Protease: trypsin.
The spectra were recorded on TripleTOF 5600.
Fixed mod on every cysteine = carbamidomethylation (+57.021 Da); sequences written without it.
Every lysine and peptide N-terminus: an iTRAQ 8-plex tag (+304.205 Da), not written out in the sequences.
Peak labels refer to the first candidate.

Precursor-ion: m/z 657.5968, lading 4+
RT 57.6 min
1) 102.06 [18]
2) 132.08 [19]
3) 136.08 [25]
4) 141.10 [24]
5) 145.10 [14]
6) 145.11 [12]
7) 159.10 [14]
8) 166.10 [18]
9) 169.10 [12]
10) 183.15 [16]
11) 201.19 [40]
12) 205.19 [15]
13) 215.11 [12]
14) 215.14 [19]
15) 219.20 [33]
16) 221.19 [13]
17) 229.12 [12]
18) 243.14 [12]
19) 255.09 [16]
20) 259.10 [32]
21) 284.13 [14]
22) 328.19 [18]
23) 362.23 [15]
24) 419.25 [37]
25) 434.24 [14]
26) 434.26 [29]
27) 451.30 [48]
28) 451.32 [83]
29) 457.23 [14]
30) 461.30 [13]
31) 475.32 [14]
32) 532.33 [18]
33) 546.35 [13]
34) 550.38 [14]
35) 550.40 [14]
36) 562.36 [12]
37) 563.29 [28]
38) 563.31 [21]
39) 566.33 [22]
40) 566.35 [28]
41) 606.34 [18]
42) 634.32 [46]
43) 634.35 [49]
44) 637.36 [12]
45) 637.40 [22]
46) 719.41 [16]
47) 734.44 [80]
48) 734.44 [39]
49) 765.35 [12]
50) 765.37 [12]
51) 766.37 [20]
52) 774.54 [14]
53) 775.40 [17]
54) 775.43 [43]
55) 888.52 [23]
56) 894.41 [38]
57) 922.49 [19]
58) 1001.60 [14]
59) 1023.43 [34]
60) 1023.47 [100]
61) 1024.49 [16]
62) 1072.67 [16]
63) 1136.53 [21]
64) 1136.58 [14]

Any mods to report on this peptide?
No modification to report.

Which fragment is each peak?
ion	m/z
Imm-E	102.06
b1	434.26
y1	451.32
int(DVIE)	457.23
b2	563.29
y2	566.35
a3	606.34
b3	634.35
y4	734.44
b4	765.37
b5	894.41
b6	1023.47
b7	1136.53

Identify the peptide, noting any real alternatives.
{"EEAMEELIDVIESTPADK": "99%"}

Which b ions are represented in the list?
b1, b2, b3, b4, b5, b6 and b7.